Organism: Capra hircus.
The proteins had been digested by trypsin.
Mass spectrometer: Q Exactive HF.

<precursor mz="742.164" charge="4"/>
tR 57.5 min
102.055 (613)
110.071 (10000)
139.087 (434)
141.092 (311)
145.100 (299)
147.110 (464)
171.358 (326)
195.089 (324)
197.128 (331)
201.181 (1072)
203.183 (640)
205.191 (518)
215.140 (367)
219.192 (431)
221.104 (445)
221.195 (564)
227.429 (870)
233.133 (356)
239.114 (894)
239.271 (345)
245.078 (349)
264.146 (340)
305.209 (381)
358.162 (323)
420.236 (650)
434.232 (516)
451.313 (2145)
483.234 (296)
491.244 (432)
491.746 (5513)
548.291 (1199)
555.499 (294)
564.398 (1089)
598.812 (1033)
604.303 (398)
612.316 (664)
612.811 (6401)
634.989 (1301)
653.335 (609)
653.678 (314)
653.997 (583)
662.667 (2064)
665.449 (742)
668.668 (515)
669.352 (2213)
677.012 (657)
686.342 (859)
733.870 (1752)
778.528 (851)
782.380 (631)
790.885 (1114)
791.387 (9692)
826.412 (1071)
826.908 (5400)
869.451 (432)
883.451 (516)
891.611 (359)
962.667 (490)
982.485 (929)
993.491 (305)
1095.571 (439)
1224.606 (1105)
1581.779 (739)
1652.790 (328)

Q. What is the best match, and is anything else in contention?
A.
#1 [+304.2054]-RYNEDLELEDAIHTAILTLK[+304.2054] (confidence 0.99)

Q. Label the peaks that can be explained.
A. imm(H) = 110.071, b10²⁺ = 791.387, b7²⁺ = 612.811, b5²⁺ = 491.746, b11²⁺ = 826.908, b8²⁺ = 669.352, y1 = 451.313, b9²⁺ = 733.870, b13³⁺ = 634.989, b6²⁺ = 548.291, b7 = 1224.606, y2 = 564.398, b5 = 982.485, HT internal = 239.114, y4 = 778.528, y3 = 665.449, b10 = 1581.779, b10-H2O²⁺ = 782.380, imm(E) = 102.055, b4²⁺ = 434.232, b12²⁺ = 883.451, b14³⁺ = 668.668, y6 = 962.667, HT-H2O internal = 221.104, b6 = 1095.571, b7-NH3²⁺ = 604.303, intact tag = 305.209, LT internal = 215.140, y5 = 891.611, ED internal = 245.078, LT-H2O internal = 197.128, b11 = 1652.790, EDL internal = 358.162, b14-H2O²⁺ = 993.491, b5-NH3²⁺ = 483.234

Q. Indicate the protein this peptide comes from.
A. Proteasome subunit alpha type (PSMA2, A0A452ECN4), residues 177 to 196.

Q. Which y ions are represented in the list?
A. y1, y2, y3, y4, y5 and y6.